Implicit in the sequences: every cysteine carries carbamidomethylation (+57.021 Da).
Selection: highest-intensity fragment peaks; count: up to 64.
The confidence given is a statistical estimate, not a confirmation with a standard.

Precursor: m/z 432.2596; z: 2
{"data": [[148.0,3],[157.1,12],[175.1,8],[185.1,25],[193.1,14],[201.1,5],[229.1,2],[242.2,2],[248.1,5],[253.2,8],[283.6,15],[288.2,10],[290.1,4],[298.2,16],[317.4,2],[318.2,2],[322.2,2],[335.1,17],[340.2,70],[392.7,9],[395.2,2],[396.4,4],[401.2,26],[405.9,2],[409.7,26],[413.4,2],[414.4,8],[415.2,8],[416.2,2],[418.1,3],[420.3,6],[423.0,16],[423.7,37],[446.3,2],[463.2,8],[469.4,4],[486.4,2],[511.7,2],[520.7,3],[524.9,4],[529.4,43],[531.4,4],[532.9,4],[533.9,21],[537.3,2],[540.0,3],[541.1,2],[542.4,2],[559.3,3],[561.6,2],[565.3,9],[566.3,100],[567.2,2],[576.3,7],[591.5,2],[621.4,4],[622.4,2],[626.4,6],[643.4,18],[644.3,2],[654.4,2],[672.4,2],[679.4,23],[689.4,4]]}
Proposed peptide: AILPFHR[Label:13C(6)15N(4)] [0.99]
Elemental formula: C35[13C]6H64N8[15N]4O8
Error: -0.7 ppm
Share of listed intensity explained: 41%
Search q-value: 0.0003
From protein: Homoserine dehydrogenase (metL, A0A0H3K8E1)
Protein positions: 377-383
Ion assignments: 322.2 y2, 469.4 y3, 566.3 y4, 283.6 y4++, 298.2 b3, 542.4 b5, 157.1 a2, 185.1 y1 or b2, 340.2 y5++ or b6++, 679.4 y5 or b6, 567.2 y4 13C

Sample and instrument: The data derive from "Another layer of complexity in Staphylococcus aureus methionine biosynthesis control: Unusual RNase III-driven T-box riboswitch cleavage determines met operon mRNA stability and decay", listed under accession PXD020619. Material from Staphylococcus aureus subsp. aureus str. Newman was analysed. Proteins were subjected to digestion with trypsin. Peptides were fragmented with CID. Expect fragment mass errors of up to 0.5 m/z.